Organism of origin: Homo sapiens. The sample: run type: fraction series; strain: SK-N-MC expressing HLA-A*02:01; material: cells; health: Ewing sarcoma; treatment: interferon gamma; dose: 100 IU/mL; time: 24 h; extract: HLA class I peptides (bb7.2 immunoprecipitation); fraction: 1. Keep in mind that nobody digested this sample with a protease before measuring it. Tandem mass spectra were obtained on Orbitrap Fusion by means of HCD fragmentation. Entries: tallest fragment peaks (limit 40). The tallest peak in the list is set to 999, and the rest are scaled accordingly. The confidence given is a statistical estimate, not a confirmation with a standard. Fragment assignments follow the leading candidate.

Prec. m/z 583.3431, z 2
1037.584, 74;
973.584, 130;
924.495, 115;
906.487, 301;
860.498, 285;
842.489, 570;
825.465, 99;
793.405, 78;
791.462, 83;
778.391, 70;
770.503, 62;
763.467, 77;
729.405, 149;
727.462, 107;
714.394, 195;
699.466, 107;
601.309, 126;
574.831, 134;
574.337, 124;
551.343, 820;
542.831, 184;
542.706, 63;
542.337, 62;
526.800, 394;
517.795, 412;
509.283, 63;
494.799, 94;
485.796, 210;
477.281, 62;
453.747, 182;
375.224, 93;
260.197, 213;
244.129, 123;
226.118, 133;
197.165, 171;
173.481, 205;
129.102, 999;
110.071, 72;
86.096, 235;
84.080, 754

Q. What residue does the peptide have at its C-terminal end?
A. L/I, that is, leucine or isoleucine.

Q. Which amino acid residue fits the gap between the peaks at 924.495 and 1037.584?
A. The residue matching the gap of 113.089 is leucine or isoleucine (L/I), residue mass 113.084.

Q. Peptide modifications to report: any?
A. Yes, it is modified: oxidation on M3.

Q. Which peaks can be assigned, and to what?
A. y2 +KI (260.197) | y3 +D (375.224) | y7 (924.495) | y8 +I (1037.584) | b6 (791.462) | b7 +D (906.487) | b7^2 (453.747) | b8^2 +K (517.795) | y7-64 (860.498) | y8-64 (973.584) | b6-64 (727.462) | b7-64 (842.489) | b8-17^2 (509.283) | a6 (763.467) | precursor-64^2 (551.343) | precursor-18^2 (574.337) | precursor-17^2 (574.831) | K-17 immonium (84.080) | L/I immonium (86.096)

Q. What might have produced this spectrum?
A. KIM[Oxidation]RFVDKI, probability 99%

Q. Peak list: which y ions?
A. y2, y3, y7 and y8.

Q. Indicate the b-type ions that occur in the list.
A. b6, b7 and b8.

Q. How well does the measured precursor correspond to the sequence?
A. Calc. m/z 583.3417, error +2.4 ppm.

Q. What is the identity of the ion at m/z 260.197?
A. m/z 260.197 is identified as y2, representing the last 2 residues (KI), charge 1+.